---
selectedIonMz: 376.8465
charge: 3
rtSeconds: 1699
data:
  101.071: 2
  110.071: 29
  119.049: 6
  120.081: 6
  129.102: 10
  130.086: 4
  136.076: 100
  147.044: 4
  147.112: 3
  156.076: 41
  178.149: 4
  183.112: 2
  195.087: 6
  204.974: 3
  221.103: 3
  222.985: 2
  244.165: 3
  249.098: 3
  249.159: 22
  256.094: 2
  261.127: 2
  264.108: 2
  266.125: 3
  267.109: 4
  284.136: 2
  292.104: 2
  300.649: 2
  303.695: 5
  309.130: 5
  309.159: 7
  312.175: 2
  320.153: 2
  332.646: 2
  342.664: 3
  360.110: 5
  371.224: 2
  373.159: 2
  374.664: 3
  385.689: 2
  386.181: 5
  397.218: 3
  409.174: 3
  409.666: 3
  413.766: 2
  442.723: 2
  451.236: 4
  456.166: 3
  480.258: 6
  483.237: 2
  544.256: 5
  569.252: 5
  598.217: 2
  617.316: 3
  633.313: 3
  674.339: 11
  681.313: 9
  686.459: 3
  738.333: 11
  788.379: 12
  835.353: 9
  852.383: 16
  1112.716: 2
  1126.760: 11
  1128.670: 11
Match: YINGHM(ox)LQH
P(correct): 0.99
Formula: C49H73N15O14S; Calculated monoisotopic mass: 1127.5182 Da; Error: -0.5 ppm; Intensity explained: 68%; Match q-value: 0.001; Protein: Protein deacetylase HDAC6 (HDAC6, Q9UBN7); Species: Homo sapiens; Observed mass: 1127.518 Da; Residues whose order the peaks leave open: none
Peak assignments: 136.076 -> immonium Y, 156.076 -> y1, 110.071 -> immonium H, 249.159 -> a2, 852.383 -> y7, 788.379 -> y7-64, 738.333 -> y6, 674.339 -> y6-64, 835.353 -> y7-17, 681.313 -> y5, 480.258 -> y4-64, 195.087 -> internal-GH, 309.130 -> internal-NGH, 544.256 -> y4, 267.109 -> y2-17, 451.236 -> y8-64^2+, 456.166 -> internal-NGHM(ox), 266.125 -> y2-18, 397.218 -> y3, 617.316 -> y5-64, 101.071 -> immonium Q, 483.237 -> y8^2+, 284.136 -> y2, 261.127 -> internal-M(ox)L, 332.646 -> y5-17^2+

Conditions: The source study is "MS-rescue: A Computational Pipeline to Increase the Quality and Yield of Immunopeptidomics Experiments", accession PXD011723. Origin (species): Homo sapiens. Protease treatment was omitted before the peptides were measured. Instrument = Orbitrap Fusion Lumos.